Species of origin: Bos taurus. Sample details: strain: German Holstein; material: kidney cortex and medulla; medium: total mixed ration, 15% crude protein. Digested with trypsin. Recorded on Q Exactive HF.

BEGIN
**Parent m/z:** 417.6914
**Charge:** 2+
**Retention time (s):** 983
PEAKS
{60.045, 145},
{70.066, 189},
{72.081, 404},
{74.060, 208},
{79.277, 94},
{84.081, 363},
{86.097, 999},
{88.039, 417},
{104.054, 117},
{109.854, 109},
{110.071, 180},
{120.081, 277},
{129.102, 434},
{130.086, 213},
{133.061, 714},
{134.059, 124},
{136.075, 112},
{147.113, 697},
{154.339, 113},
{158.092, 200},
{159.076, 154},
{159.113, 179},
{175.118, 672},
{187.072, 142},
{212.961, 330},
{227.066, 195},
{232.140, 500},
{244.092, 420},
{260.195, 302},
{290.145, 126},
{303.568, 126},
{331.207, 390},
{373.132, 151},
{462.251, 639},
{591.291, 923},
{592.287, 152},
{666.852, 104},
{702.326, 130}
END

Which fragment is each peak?
m/z 175.118: y1
m/z 232.140: y2
m/z 331.207: y3
m/z 462.251: y4
m/z 591.291: y5
m/z 244.092: b2
m/z 373.132: b3
m/z 158.092: y1-NH3
m/z 702.326: y6-NH3
m/z 227.066: b2-NH3
m/z 88.039: a1
m/z 72.081: Imm-V
m/z 104.054: Imm-M

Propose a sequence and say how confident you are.
1) DQEMVGR, probability 0.99

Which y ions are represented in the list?
y1, y2, y3, y4 and y5.

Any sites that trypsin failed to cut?
No site was missed.